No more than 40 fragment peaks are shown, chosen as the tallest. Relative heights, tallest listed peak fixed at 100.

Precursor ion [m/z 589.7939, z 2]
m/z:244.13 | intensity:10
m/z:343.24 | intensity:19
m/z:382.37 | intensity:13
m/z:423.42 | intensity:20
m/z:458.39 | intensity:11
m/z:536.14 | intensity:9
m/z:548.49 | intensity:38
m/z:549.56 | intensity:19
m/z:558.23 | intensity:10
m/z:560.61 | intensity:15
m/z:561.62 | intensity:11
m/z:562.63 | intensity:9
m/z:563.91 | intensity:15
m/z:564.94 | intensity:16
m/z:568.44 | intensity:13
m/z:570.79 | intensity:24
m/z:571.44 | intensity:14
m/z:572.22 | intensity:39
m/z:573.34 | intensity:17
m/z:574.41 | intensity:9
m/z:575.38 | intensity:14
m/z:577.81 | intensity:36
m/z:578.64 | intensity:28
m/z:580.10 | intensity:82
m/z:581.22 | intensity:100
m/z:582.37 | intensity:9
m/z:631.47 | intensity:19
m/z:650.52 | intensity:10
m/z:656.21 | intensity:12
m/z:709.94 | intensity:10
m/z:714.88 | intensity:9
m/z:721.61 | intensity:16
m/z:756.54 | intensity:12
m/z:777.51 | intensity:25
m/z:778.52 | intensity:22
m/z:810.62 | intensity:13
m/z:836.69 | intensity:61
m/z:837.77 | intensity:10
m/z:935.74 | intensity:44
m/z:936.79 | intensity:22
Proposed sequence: NEVDQGLTFR
Confidence: 0.99
Elemental formula: C50H79N15O18
Share of listed intensity explained: 38%
Backbone bonds with an ion: 4 of 9
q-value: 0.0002
Fragment ions: 423.42 [y3] | 721.61 [y6] | 836.69 [y7] | 935.74 [y8] | 244.13 [b2] | 343.24 [b3] | 458.39 [b4] | 756.54 [b7] | 568.44 [b5-H2O] | 581.22 [p-H2O 2+] | 837.77 [y7 iso1] | 936.79 [y8 iso1]

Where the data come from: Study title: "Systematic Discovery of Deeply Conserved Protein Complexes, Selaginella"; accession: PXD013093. Sample organism: Selaginella moellendorffii. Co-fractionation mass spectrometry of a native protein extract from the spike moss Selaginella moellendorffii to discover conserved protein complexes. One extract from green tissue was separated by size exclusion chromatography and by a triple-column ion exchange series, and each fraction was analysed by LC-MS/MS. Conditions of this sample: run type: fraction series; material: green tissue; extract: native protein extract, size exclusion chromatography; fraction: SEC fraction 03. The proteins underwent trypsin digestion. Data were collected on Orbitrap Fusion Lumos. The fragment scans are low resolution (about ±0.5 m/z).